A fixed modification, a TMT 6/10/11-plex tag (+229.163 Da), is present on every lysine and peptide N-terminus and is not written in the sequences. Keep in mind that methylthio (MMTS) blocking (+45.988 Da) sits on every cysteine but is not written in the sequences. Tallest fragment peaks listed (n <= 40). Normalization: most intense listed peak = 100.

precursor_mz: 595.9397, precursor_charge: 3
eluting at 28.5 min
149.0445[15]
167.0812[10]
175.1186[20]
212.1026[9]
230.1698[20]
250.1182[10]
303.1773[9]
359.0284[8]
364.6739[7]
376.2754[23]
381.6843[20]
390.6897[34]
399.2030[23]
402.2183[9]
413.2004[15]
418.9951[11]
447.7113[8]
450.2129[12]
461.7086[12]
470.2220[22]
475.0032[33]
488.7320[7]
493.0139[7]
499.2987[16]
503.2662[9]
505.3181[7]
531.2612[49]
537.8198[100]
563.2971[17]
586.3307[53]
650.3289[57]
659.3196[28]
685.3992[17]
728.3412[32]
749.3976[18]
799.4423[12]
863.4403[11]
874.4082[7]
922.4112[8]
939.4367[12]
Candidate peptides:
* DGEQS(+79.97)PNVSLM(+15.99)QR [99%]
Modified residues: phosphorylation on S5 and oxidation on M11; Molecular formula: C66[13C]4H118N20[15N]O29PS; Monoisotopic mass: 1784.7967 Da; Explained intensity: 50%; Bonds covered: 10 of 12; Protein: DDB1- and CUL4-associated factor 6 (Dcaf6, Q9DC22); Precursor neutral mass: 1784.797 Da; Order not fixed by the main ion series: D1-G2, S5-P6
Marked peaks: y5 (650.3289); y5-CH4SO (586.3307); b3 (531.2612); b5-H3PO4 (728.3412); b4 (659.3196); whole tag (230.1698); y1 (175.1186); y6 (749.3976); y6-CH4SO (685.3992); y4 (563.2971); y4-CH4SO (499.2987); y3 (450.2129); b7-H3PO4 (939.4367); y7-CH4SO (799.4423); y7 (863.4403); a3 (503.2662); b2 (402.2183); y2 (303.1773)

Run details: Material from Mus musculus was analysed. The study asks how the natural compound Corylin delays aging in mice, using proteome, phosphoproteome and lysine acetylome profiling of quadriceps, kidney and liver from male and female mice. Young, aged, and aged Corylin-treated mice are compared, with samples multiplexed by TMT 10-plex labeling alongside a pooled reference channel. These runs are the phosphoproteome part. Experimental condition: strain: C57BL/6J; material: quadriceps muscle; extract: TiO2 phosphopeptide enrichment (acetyl-lysine flow-through); sex: male; mixed groups: young, aged, aged + Corylin, pooled reference. Enzyme: trypsin. For these measurements the instrument was Orbitrap Fusion Lumos.